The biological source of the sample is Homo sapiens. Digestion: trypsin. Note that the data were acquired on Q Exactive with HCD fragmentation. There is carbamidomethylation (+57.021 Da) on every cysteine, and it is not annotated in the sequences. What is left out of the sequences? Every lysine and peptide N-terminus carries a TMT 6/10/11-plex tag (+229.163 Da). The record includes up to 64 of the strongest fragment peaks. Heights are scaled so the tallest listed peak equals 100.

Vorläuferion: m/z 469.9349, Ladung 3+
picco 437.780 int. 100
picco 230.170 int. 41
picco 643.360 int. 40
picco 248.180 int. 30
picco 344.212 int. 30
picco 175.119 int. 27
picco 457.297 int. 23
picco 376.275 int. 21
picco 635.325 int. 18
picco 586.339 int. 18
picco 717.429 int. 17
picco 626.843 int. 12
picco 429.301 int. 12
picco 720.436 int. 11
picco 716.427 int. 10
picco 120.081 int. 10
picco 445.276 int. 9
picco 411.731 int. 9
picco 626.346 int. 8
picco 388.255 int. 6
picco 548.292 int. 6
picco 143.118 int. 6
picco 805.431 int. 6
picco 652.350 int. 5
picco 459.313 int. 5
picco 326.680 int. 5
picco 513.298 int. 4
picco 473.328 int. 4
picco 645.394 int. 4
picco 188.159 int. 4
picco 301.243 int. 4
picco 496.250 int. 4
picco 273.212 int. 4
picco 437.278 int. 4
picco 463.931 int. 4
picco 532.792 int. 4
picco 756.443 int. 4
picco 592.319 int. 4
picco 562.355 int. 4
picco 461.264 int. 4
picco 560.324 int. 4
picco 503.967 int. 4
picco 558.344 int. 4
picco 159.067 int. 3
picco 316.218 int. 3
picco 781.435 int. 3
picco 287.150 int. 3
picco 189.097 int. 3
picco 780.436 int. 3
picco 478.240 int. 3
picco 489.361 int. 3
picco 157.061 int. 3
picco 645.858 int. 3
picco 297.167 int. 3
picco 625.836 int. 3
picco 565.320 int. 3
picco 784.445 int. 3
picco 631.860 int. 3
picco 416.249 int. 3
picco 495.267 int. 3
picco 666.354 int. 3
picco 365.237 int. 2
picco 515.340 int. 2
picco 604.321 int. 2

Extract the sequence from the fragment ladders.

For precursor m/z 469.9349 and charge 3+: neutral mass 1406.783 Da.

Here is the y series, read from the C-terminus and starting from water plus a proton (19.018):
y1 175.119: +156.101 = R
y? 565.320: +390.201 = a gap (residues unknown)
y? 652.350: +87.030 = S
Intact peptide (MH+) less the final y ion: 755.44 = a gap (residues unknown)

The b series is read from the N-terminus and starts from a proton (1.007):
b1 344.212: +343.205 = N with the terminal +229.16
b2 457.297: +113.085 = L/I
b3 586.339: +129.042 = maybe E
b4 643.360: +57.021 = G
b5 756.443: +113.083 = L/I

These steps get as far as NL[129.042 Da]GLS[390.201 Da]R, leaving the gaps open. L stands for leucine or isoleucine, which have the same mass.

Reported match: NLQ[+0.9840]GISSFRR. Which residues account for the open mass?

129.042 Da is Q[+0.9840], whose residues add up to 129.043.
390.201 Da is SFR, whose residues add up to 390.202.
The whole peptide comes to 1406.783 Da, against 1406.783 measured.

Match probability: 99%
Fragment assignments:
120.08: imm F
175.12: y1
230.17: whole tag
316.22: a1
326.68: y5(2+)
344.21: b1
411.73: y7(2+)
429.30: a2
457.30: b2
461.26: y3-17
463.93: prec-18(3+)
478.24: int SSFR
532.79: y9(2+)
548.29: y4-17
558.34: a3
565.32: y4
586.34: b3
635.33: y5-17
643.36: b4
652.35: y5
756.44: b5
805.43: y7-17